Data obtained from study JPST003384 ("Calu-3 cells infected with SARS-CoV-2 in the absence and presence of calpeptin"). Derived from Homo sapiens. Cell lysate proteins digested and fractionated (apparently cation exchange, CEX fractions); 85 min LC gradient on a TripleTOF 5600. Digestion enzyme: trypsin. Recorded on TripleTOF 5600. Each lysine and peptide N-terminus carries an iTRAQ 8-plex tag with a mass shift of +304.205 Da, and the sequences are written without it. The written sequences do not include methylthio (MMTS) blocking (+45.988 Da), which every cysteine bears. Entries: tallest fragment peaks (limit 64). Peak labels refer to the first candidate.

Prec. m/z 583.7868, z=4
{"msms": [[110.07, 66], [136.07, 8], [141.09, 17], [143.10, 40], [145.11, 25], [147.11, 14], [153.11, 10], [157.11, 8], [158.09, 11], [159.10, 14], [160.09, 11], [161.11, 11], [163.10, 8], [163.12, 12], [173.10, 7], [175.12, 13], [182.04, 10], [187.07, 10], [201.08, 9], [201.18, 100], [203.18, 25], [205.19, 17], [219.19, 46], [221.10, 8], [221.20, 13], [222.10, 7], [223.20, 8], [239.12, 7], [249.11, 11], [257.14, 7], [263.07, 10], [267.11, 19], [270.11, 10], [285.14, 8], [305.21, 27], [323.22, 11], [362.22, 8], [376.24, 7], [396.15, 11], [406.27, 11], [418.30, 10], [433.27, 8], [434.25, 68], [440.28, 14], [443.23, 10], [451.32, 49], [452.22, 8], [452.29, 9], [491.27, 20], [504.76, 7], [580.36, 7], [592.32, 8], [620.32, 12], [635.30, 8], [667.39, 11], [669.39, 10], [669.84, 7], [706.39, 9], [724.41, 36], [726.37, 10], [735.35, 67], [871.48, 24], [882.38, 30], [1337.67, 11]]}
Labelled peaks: 451.32 [y1], 580.36 [y2], 667.39 [y3], 724.41 [y4], 871.48 [y5], 1337.67 [y9], 434.25 [b1], 491.27 [b2], 620.32 [b3], 735.35 [b4], 882.38 [b5], 706.39 [y4-H2O], 592.32 [a3], 396.15 [internal EEH], 110.07 [immonium H], 305.21 [cleaved tag]
Top candidate: EGEDM[+15.9949]IAEEHFGSEK (almost certain, 99%)
Modifications: oxidation on M5
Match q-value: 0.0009
Protein: Spectrin beta chain, non-erythrocytic 1 (SPTBN1, Q01082)
Residues: 700-714
Organism: Homo sapiens
Observed mass: 2331.118 Da
Residues whose order the peaks leave open: A7-H10